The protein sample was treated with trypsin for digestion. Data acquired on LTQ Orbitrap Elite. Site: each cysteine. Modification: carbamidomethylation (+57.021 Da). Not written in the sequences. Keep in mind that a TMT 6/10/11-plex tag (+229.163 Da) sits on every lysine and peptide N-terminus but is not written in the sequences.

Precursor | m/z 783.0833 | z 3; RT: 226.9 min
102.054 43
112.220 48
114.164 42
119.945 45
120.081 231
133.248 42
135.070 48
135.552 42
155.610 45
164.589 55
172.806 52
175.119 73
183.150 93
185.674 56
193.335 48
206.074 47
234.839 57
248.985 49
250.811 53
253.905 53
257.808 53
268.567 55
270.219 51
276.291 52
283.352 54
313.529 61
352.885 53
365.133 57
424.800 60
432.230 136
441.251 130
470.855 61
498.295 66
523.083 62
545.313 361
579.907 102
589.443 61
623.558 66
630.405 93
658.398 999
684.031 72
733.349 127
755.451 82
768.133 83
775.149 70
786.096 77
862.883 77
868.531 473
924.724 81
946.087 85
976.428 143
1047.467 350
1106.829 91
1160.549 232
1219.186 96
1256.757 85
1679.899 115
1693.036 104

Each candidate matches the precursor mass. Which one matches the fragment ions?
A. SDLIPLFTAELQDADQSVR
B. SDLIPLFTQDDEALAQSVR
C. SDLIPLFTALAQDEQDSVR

C: SDLIPLFTALAQDEQDSVR.

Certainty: firm, 99%
Marked peaks: 175.119 -> y1 | 733.349 -> y6 | 976.428 -> y8 | 1047.467 -> y9 | 1160.549 -> y10 | 432.230 -> b2 | 545.313 -> b3 | 658.398 -> b4 | 755.451 -> b5 | 868.531 -> b6 | 630.405 -> a4 | 102.054 -> immonium E | 120.081 -> immonium F